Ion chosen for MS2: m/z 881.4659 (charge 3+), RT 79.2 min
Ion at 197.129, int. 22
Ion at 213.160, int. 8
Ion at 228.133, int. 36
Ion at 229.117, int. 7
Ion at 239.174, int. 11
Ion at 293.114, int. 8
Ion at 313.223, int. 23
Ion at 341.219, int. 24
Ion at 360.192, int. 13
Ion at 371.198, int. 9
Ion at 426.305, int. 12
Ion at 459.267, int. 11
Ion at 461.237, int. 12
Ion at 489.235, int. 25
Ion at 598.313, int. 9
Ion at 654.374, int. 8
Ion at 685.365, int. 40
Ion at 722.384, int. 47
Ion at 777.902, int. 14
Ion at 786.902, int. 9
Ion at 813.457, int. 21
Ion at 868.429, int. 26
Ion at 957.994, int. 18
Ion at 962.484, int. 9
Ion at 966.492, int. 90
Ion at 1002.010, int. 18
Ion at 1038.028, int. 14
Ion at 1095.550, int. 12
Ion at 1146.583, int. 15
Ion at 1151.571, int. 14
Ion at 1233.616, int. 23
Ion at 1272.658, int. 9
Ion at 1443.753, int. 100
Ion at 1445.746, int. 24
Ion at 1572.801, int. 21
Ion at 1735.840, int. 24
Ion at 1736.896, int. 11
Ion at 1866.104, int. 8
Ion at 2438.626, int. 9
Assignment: GIGILDAAPVYEPLSGFEKPEGNLR (99%)
Theoretical neutral mass: 2641.3752 Da | Precursor error: +0.3 ppm | Share of listed intensity explained: 80% | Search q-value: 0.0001 | From protein: Eukaryotic translation initiation factor 2A (ASPBRDRAFT_191577, A0A1L9V321) | Location: 14-38 | Organism: Aspergillus brasiliensis | Neutral mass: 2641.376 Da | Residues whose order the peaks leave open: G1-G3, L5-A7, P9-V10, P13-L14, G16-E18, P20-E21, G22-R25
Explained peaks:
197.129	int(PV)
228.133	b3
229.117	int(LD)
293.114	int(YE)
313.223	a4
341.219	b4
360.192	int(PVY)
459.267	y4
489.235	int(PVYE)
685.365	y6
722.384	y13 2+
777.902	y14-H2O 2+
786.902	y14 2+
813.457	y7
868.429	y15 2+
957.994	y17-NH3 2+
966.492	y17 2+
1002.010	y18 2+
1146.583	y10
1151.571	y21 2+
1233.616	y11
1443.753	y13
1572.801	y14
1735.840	y15

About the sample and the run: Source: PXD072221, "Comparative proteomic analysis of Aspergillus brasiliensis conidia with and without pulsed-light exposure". Source organism: Aspergillus brasiliensis CBS 101740. The protease used was trypsin. Source instrument: Q Exactive HF.